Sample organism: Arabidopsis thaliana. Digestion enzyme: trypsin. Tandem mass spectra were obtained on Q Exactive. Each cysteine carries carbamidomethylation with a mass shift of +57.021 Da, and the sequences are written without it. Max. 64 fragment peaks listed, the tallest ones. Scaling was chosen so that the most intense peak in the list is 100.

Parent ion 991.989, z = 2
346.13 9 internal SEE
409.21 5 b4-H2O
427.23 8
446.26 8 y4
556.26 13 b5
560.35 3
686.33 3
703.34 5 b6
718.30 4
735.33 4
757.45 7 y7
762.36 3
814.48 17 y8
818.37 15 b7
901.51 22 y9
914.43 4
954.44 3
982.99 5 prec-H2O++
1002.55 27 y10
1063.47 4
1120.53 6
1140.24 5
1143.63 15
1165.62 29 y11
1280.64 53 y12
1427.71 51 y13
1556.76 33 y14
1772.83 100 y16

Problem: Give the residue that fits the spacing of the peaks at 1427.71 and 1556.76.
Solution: The residue mass of glutamate (E) is 129.04, which matches the gap of 129.05.

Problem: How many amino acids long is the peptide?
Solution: 18 residues.

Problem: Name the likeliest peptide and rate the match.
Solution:
1. PISEEFDYTSGPTIEVAK, 0.99

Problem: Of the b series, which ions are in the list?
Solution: b5, b6 and b7.

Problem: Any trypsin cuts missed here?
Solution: Count: 0.